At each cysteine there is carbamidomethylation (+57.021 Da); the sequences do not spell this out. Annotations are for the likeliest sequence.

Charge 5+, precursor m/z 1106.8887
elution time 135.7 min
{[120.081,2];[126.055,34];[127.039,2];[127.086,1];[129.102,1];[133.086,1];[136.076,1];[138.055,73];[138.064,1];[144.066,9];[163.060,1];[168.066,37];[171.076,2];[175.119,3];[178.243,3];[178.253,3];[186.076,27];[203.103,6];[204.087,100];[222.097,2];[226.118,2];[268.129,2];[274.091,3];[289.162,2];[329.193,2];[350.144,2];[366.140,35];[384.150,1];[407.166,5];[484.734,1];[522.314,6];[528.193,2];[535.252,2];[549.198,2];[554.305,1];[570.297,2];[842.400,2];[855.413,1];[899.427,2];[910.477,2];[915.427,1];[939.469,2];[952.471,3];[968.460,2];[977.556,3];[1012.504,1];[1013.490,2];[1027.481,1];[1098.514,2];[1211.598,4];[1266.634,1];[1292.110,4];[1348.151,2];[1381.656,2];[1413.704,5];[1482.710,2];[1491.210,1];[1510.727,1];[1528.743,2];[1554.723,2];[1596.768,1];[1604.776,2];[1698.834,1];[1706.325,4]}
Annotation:
| m/z | ion |
|---|---|
| 175.119 | y1 +R |
| 522.314 | y4 +PHL |
| 977.556 | y8 |
| 1266.634 | y11 +SSD |
| 1413.704 | y12 +F |
| 1528.743 | y13 +D |
| 1211.598 | y21^2+ |
| 1348.151 | y23^2+ +IC |
| 1491.210 | y26^2+ +GTQ |
| 1510.727 | y13-H2O |
| 1482.710 | y26-NH3^2+ |
| 268.129 | b3-NH3 |
| 138.055 | ox HexNAc fragment |
| 144.066 | ox HexNAc fragment |
| 168.066 | ox HexNAc-2H2O |
| 186.076 | ox HexNAc-H2O |
| 204.087 | ox HexNAc |
| 366.140 | ox HexHexNAc |
| 528.193 | ox Hex2HexNAc |
| 1604.776 | Y0^2+ |
| 1706.325 | Y1^2+ |
| 120.081 | imm. F |
Putative peptide: INGTQICPNDLVAFHDFSSDLENVPHLR carrying about 2321 Da of N-glycan of unsettled composition, taking the precursor as the M+1 isotope peak (0.90)
Measured neutral mass: 5529.407 Da

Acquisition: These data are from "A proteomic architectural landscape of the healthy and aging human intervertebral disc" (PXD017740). Source species: Homo sapiens. Cleavage enzyme: trypsin. Fragment spectra were generated by HCD and measured on Orbitrap Fusion Lumos.